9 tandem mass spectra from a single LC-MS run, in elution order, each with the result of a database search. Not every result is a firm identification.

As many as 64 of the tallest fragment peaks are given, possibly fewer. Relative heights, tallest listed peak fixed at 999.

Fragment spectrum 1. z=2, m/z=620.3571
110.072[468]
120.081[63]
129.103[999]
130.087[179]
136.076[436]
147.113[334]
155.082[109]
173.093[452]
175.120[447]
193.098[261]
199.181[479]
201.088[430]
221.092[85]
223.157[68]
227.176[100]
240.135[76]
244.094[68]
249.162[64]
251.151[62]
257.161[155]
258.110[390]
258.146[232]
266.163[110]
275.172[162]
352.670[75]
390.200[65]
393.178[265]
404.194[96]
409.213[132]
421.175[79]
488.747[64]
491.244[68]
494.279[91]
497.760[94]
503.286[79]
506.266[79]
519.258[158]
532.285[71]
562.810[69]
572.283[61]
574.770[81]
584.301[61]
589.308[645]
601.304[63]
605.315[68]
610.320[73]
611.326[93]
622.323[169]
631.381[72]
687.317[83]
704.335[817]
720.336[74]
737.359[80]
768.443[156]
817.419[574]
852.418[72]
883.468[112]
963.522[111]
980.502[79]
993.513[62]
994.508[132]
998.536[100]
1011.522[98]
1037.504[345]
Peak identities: 129.103 = y1-H2O; 589.308 = b5-H2O; 199.181 = a2; 110.072 = H immonium; 147.113 = y1; 258.146 = y2-NH3; 130.087 = y1-NH3; 275.172 = y2; 768.443 = y6; 257.161 = y2-H2O; 994.508 = y8-NH3; 883.468 = y7; 963.522 = b8; 227.176 = b2; 1011.522 = y8; 497.760 = y8-NH3^2+; 506.266 = y8^2+; 503.286 = y4; 631.381 = y5; 562.810 = y9^2+; 390.200 = y3; 993.513 = y8-H2O
ID: LIQDHKIDQK with an M+2 precursor
Assignment confidence: fairly confident, 90%

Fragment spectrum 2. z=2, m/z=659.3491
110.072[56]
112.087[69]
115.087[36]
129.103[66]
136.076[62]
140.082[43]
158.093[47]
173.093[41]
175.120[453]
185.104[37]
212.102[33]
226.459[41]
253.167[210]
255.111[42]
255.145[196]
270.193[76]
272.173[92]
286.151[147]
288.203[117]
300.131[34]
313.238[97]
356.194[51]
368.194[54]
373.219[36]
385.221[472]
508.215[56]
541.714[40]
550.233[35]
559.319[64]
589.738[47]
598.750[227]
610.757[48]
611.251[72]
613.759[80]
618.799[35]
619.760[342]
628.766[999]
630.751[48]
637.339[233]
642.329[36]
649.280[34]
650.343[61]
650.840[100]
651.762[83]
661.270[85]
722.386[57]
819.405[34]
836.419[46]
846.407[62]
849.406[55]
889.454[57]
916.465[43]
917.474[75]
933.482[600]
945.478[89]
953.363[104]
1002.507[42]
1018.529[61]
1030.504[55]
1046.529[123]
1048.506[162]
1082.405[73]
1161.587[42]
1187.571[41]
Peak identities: 933.482 = y8; 385.221 = b3; 175.120 = y1; 253.167 = b2-NH3; 255.145 = y2-NH3; 1048.506 = y9; 1046.529 = b9; 650.840 = p-NH3^2+; 272.173 = y2; 945.478 = b8; 270.193 = b2; 112.087 = R-NH3 immonium; 559.319 = y5; 136.076 = Y immonium; 846.407 = b7; 650.343 = p-H2O^2+; 1018.529 = a9; 722.386 = y6; 1030.504 = y9-H2O; 368.194 = b3-NH3; 356.194 = y3-NH3; 158.093 = y1-NH3; 836.419 = y7; 916.465 = y8-NH3; 1187.571 = y10-NH3; 373.219 = y3; 819.405 = y7-NH3; 212.102 = internal PN
ID: IRDPNYSVTPR
Assignment confidence: confident, 99%

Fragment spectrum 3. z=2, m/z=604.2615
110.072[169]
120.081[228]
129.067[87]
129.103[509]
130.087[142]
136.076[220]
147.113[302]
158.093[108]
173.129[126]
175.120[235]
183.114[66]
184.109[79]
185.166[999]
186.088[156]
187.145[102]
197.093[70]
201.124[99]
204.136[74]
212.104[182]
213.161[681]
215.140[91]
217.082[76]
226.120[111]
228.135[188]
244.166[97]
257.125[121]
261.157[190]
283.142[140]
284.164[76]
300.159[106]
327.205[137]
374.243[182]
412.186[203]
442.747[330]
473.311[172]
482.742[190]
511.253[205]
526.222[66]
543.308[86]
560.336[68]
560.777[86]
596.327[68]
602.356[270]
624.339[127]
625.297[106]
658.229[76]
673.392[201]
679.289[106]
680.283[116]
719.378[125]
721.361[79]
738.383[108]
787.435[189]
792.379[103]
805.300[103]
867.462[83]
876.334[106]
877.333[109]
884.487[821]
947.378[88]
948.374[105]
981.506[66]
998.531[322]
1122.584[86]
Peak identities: 228.135 = b3; 877.333 = b9 isotope; 876.334 = b9; 679.289 = y6; 948.374 = b10 isotope; 805.300 = b8; 947.378 = b10; 129.067 = b2
ID: AGVADDEM(+15.99)AALE
Assignment confidence: leaning, 70%

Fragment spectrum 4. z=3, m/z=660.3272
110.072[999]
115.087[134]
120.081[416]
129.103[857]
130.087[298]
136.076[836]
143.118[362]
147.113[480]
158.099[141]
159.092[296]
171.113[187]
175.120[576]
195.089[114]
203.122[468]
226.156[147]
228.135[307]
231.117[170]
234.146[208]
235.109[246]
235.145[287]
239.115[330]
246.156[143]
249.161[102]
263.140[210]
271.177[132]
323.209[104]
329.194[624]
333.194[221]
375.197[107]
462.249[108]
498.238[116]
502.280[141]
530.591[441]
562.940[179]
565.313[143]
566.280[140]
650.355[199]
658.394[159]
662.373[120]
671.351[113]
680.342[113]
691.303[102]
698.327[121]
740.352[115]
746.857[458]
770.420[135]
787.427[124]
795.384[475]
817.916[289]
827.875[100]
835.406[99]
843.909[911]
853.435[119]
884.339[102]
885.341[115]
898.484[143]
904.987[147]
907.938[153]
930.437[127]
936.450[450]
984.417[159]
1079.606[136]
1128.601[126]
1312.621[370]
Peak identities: 136.076 = Y immonium; 175.120 = y1; 203.122 = a2; 1312.621 = y11; 817.916 = y14^2+; 231.117 = b2; 565.313 = y4; 930.437 = y7; 680.342 = y5; 323.209 = internal PPK
ID: MVNPPKPGDISYDQYVR
Assignment confidence: confident, 98%

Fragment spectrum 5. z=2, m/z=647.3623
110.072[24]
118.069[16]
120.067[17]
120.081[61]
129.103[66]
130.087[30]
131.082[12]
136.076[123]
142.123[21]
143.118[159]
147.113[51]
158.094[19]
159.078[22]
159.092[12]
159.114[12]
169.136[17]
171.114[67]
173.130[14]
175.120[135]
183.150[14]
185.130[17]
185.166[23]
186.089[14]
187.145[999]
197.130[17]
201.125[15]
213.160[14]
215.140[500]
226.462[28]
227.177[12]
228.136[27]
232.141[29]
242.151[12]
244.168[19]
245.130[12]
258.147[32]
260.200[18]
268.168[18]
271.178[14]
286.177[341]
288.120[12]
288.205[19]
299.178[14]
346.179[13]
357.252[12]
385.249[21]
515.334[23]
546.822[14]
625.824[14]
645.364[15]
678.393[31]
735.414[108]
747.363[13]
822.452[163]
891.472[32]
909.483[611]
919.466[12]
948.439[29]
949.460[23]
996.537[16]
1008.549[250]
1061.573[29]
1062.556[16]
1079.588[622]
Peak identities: 187.145 = a2; 1079.588 = y10; 909.483 = y8; 215.140 = b2; 286.177 = b3; 1008.549 = y9; 822.452 = y7; 143.118 = internal AV-CO; 175.120 = y1; 136.076 = Y immonium; 735.414 = y6; 171.114 = internal AV; 258.147 = internal AVS; 891.472 = y8-H2O; 678.393 = y5; 1061.573 = y10-H2O; 228.136 = internal NL; 515.334 = y4; 385.249 = b4; 158.094 = y1-NH3; 288.205 = y2; 268.168 = b3-H2O; 197.130 = b2-H2O; 185.130 = internal IA; 1062.556 = y10-NH3; 271.178 = y2-NH3; 227.177 = internal LL; 357.252 = a4
ID: TIAVSSGYNLLR
Assignment confidence: confident, 99%

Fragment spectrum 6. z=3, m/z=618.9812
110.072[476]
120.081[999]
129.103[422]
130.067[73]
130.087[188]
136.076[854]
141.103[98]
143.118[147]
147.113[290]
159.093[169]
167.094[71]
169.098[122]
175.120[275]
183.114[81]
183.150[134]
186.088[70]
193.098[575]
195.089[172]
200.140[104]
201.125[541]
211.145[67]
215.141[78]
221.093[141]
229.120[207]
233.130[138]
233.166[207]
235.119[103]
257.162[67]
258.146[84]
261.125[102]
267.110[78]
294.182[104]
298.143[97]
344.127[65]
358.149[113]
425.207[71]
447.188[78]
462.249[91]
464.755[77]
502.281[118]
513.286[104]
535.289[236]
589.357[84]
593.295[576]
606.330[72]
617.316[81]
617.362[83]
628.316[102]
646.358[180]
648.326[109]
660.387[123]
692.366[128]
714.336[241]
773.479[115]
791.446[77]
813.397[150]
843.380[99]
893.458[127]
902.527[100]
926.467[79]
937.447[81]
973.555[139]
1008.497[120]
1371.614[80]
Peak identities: 120.081 = F immonium; 136.076 = Y immonium; 193.098 = a2; 110.072 = H immonium; 129.103 = y1-H2O; 147.113 = y1; 535.289 = y4; 130.087 = y1-NH3; 159.093 = W immonium; 221.093 = b2; 893.458 = y7; 628.316 = y10-NH3^2+; 258.146 = y2-NH3; 606.330 = y5; 257.162 = y2-H2O
ID: GYLTFEHITWAPYQK with an M+1 precursor
Assignment confidence: fairly confident, 90%

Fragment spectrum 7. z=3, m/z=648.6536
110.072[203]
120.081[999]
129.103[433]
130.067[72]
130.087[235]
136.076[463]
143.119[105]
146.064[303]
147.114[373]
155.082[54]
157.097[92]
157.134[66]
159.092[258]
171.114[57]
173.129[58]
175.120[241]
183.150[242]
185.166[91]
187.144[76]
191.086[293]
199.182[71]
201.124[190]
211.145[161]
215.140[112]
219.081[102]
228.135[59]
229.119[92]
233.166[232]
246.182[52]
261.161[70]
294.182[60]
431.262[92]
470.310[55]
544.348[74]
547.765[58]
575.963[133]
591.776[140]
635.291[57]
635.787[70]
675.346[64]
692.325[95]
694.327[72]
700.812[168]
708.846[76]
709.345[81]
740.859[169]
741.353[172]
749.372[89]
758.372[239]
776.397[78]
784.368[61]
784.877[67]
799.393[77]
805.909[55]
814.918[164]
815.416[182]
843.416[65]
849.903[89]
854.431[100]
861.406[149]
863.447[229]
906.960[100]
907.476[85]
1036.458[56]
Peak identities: 136.076 = Y immonium; 129.103 = y1-H2O; 147.114 = y1; 191.086 = a2; 758.372 = y13^2+; 130.087 = y1-NH3; 863.447 = y15^2+; 815.416 = y14^2+ isotope; 814.918 = y14^2+; 575.963 = y15^3+; 219.081 = b2; 906.960 = y16^2+; 854.431 = y15-H2O^2+; 431.262 = y4; 749.372 = y13-H2O^2+; 709.345 = y12^2+ isotope; 708.846 = y12^2+; 544.348 = y5; 805.909 = y14-H2O^2+; 246.182 = y2
ID: MSPLVSELNLYDIANVK with a calcium ion in place of two protons (+37.947 Da) (unlocalised)
Assignment confidence: fairly confident, 90%

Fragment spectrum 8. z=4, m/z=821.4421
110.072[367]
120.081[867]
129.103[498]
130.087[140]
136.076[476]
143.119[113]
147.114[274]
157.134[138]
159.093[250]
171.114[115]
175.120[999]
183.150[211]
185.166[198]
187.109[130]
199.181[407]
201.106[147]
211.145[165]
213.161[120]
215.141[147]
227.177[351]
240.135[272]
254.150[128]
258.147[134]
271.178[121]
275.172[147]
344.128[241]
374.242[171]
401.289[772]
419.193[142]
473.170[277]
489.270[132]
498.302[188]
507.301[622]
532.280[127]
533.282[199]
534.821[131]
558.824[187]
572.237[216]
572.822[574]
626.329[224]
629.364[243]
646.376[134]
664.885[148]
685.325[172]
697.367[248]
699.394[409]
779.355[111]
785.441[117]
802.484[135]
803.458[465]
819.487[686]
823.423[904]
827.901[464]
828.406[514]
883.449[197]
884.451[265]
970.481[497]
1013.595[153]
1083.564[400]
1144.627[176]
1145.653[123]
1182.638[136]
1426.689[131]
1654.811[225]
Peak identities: 507.301 = b9^2+; 572.822 = b10^2+; 828.406 = y15^2+ isotope; 129.103 = y1-H2O; 970.481 = y9; 827.901 = y15^2+; 699.394 = b13-H2O^2+; 199.181 = a2; 1083.564 = y10; 110.072 = H immonium; 227.177 = b2; 473.170 = internal PMDE; 147.114 = y1; 884.451 = y16^2+; 159.093 = W immonium; 697.367 = y7; 629.364 = b11^2+; 344.128 = internal PMD; 1654.811 = y15; 626.329 = y6; 183.150 = internal LP-CO; 533.282 = y10-H2O^2+; 185.166 = internal LV-CO; 883.449 = y8; 1144.627 = b10; 685.325 = internal PMDEVI; 374.242 = y4; 211.145 = internal LP; 1013.595 = b9; 664.885 = b12^2+; 275.172 = y3; 130.087 = y1-NH3; 1182.638 = y11; 258.147 = y3-NH3; 489.270 = y5; 187.109 = internal VS; 213.161 = internal LV
ID: LLVIHHVSNMLASVLPMDEVISWAHDVGAK with an M+1 precursor
Assignment confidence: fairly confident, 90%

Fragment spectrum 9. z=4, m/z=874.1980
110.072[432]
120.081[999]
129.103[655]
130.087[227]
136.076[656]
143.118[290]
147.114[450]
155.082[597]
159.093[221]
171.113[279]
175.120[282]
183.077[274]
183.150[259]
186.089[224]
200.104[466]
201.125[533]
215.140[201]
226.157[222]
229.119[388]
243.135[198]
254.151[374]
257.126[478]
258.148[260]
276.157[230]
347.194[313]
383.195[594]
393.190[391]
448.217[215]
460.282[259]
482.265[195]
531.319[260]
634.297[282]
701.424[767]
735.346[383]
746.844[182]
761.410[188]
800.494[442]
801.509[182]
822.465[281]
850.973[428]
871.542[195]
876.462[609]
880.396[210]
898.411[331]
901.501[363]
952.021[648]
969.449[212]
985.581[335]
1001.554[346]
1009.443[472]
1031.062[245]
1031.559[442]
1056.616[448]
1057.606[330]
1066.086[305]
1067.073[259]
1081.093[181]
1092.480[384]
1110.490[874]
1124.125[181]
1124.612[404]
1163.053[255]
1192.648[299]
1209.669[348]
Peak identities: none
ID: unassigned

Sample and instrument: The digest was prepared with trypsin. Dissociation method: HCD.